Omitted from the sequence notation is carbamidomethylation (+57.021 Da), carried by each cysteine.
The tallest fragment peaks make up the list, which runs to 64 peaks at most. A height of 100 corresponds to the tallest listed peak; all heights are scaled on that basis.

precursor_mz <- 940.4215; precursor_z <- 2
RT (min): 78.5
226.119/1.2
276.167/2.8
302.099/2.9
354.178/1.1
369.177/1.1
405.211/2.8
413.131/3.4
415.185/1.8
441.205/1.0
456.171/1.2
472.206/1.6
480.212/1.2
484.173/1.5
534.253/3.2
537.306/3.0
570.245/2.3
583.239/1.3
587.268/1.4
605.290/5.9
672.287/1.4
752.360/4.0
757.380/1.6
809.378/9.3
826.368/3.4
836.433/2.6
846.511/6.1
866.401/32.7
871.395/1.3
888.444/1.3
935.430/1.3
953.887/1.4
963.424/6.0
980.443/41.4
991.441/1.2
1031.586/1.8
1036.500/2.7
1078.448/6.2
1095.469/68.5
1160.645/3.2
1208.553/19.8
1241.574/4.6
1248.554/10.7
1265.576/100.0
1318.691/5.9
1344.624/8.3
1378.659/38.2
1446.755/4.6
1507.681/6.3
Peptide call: AEN(deam)GELGIDNGGFAEETR (probable, 90%)
Modified residues: deamidation on N3 | Formula: C77H118N22O33 | Mass error: +2.8 ppm | Bond coverage: 12 of 17 | Observed mass: 1878.828 Da
Identified fragments: {"276.167": "y2", "302.099": "internal-EN(deam)G", "405.211": "y3", "415.185": "internal-N(deam)GEL", "484.173": "b5-H2O", "534.253": "y4", "605.290": "y5", "672.287": "b7", "752.360": "y6", "809.378": "y7", "866.401": "y8", "963.424": "y9-NH3", "980.443": "y9", "1078.448": "y10-NH3", "1095.469": "y10", "1208.553": "y11", "1248.554": "y12-NH3", "1265.576": "y12", "1378.659": "y13"}

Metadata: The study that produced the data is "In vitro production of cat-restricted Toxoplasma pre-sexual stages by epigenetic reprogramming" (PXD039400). Species listed for the study: Homo sapiens and Toxoplasma gondii RH. Conditions of this sample: strain: RH AP2XII-1 mAID / AP2XI-2 mAID; material: infected human foreskin fibroblast cells; genotype: AP2XII-1 and AP2XI-2 conditional double knockdown (auxin-inducible degron); treatment: indole-3-acetic acid (AP2 depletion); time: 48 h; medium: DMEM with 10% fetal bovine serum. Peptides were generated by digestion with trypsin. The mass spectrometer was Q Exactive HF.